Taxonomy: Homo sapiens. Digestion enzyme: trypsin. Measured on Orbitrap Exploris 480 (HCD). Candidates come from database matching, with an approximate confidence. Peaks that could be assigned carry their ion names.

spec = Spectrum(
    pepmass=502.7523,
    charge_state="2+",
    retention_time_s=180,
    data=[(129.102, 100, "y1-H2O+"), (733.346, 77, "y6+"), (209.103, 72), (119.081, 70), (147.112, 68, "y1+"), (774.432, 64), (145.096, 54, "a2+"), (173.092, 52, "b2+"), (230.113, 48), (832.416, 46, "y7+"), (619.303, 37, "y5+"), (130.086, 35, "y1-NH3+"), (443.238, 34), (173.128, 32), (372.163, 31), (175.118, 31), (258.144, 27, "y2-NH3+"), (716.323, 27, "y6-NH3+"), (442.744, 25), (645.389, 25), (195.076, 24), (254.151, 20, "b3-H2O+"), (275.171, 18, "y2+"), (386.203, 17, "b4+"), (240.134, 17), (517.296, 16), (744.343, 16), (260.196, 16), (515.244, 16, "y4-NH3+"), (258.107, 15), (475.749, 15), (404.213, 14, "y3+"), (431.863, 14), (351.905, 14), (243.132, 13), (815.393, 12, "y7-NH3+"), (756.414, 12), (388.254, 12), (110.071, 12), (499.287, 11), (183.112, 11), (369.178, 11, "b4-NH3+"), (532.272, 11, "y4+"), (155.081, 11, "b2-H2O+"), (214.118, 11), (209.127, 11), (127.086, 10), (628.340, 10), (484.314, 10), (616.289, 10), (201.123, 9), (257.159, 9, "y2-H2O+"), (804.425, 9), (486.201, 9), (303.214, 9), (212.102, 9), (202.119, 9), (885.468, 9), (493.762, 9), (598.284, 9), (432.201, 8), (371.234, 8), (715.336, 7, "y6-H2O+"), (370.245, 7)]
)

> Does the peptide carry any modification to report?
No modification to report.

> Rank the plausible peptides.
1. ATVNSQEQK - 0.99
Probably co-isolated: TQEKEQIK/2 at m/z 502.27, with b2+ 230.113, y2+ 260.196, y3+ 388.254, y4+ 517.296, b5+ 616.289, y5+ 645.389, y6+ 774.432